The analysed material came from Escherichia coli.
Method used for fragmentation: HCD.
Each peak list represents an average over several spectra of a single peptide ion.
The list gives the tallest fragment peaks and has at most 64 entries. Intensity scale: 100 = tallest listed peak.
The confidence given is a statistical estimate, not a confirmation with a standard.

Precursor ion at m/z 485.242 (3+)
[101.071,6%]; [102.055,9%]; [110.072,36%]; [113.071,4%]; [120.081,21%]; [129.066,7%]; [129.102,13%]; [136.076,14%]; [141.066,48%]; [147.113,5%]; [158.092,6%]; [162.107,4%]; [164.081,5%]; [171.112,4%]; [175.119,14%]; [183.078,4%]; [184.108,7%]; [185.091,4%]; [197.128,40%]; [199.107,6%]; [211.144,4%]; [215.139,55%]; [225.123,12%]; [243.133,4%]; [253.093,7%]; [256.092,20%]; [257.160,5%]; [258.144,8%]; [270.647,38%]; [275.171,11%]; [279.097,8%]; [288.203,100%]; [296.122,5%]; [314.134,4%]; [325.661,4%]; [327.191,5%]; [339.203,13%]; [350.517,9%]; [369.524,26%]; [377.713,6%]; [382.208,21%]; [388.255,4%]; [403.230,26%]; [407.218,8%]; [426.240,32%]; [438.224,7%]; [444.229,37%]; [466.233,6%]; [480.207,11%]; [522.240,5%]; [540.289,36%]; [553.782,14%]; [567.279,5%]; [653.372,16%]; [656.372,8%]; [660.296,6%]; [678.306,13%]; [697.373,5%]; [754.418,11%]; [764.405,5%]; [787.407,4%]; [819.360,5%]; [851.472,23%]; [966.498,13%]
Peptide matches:
1. ELGM[Carbamidomethyl]DPTIHDIR [strong]
Chemical formula: C61H100N18O21S | Calculated monoisotopic mass: 1452.7031 Da | Matched intensity: 51% | Bonds covered: 9 of 11 | Protein's organism: Escherichia coli | Residues whose order the peaks leave open: E1-L2, G3-M4
Fragment assignments:
* 288.20 = y2
* 215.14 = a2
* 270.65 = y4^2
* 110.07 = imm H
* 540.29 = y4
* 426.24 = y7^2
* 403.23 = y3
* 851.47 = y7
* 653.37 = y5
* 175.12 = y1
* 966.50 = y8
* 225.12 = b2-H2O
* 754.42 = y6
* 102.06 = a1
* 253.09 = int(HD)
* 199.11 = int(PT)
* 158.09 = y1-NH3
* 377.71 = y6^2
* 327.19 = y5^2
* 296.12 = int(DPT-H2O)
* 314.13 = int(DPT)
* 171.11 = int(LG)
* 243.13 = b2